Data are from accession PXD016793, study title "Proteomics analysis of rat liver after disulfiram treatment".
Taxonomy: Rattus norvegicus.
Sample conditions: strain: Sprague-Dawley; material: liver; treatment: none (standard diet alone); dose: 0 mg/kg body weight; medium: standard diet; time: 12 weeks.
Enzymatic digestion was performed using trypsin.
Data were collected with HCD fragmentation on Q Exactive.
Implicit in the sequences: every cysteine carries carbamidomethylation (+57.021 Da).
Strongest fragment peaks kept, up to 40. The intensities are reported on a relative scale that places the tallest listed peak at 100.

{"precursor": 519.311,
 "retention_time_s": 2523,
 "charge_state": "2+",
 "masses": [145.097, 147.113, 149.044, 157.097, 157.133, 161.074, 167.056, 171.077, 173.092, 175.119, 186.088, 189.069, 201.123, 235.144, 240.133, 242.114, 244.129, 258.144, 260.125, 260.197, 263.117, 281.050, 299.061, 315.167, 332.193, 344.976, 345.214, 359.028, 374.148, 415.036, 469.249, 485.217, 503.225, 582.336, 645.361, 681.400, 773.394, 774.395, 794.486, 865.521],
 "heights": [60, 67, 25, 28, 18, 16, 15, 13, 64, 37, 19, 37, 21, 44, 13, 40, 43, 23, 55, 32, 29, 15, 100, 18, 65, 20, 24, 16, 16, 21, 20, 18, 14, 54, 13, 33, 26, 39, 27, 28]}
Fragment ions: y1 +K = 147.113; y3 +GQ = 332.193; y4 +H = 469.249; y5 +L = 582.336; y6 +V = 681.400; y7 +L = 794.486; y8 +A = 865.521; b2 +TA = 173.092; b3 +A = 244.129; y2-NH3 = 258.144; y3-NH3 = 315.167; a2 = 145.097
Top hit: TAALVLHGQK 0.99
PTMs: none | Theoretical neutral mass: 1036.6029 Da | Explained intensity: 40% | Backbone bonds with an ion: 7 of 9 | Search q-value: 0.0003 | Source protein: Family with sequence similarity 114, member A2 (Fam114a2, A0ABK0LAK6) | Location: 394-403 | Species: Rattus norvegicus | Observed mass: 1036.607 Da | Residues the ladder does not order: T1-A2, G8-Q9